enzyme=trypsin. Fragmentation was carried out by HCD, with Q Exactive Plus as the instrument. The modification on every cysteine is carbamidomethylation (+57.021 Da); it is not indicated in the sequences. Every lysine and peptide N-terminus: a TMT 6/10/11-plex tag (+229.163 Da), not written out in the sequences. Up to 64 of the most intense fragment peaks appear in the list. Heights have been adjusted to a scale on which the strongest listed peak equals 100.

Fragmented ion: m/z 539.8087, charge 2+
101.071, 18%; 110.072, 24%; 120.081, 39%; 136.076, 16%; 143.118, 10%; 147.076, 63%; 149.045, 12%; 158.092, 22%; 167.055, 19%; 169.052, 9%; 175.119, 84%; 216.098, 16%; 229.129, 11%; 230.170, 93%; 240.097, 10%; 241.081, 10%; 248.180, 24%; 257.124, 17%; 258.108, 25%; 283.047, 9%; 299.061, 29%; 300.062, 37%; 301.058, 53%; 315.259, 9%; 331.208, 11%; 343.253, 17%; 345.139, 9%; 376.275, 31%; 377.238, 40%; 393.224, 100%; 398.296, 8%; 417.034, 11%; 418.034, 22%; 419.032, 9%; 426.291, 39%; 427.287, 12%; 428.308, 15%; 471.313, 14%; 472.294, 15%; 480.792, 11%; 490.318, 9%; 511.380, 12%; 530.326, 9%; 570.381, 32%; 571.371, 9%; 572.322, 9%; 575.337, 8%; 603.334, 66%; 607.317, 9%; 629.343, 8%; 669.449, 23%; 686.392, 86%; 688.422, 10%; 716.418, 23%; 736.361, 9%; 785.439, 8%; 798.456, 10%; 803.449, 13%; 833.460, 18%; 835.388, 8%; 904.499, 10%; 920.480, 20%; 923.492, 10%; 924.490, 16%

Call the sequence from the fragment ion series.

The 2+ precursor ion, m/z 539.8087, has neutral mass 1077.603 Da.

y ladder as read from the C-terminus, with water plus a proton (19.018) as the base:
y1 175.119: +156.101 = R
y3 393.224: +218.105 = a gap (could be A + F, in either order)
y5 607.317: +214.093 = a gap (could be D + V, in either order)
y6 736.361: +129.044 = E
MH+ minus the last y ion: 342.25 = L/I with the terminal +229.16

We read the b series from the N-terminus, starting from a proton (1.007):
b1 343.253: +342.246 = L/I with the terminal +229.16
b2 472.294: +129.041 = E
b4 686.392: +214.098 = a gap (could be D + V, in either order)
b5 833.460: +147.068 = F
b6 904.499: +71.039 = A
Subtracting water and the last b ion from MH+: 156.10 = R

What the steps support is LE(214.098 Da)FAR; they leave the rest open. Any L could be I.

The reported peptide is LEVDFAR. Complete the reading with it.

VD accounts for the 214.098 gap (calc. 214.095).
The whole peptide comes to 1077.602 Da, against 1077.603 measured.

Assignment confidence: 99%
Annotated peaks: 175.12 -> y1, 393.22 -> y3, 607.32 -> y5, 736.36 -> y6, 343.25 -> b1, 472.29 -> b2, 686.39 -> b4, 833.46 -> b5, 904.50 -> b6, 158.09 -> y1-NH3, 229.13 -> y2-NH3, 315.26 -> a1, 120.08 -> imm F, 230.17 -> tag ion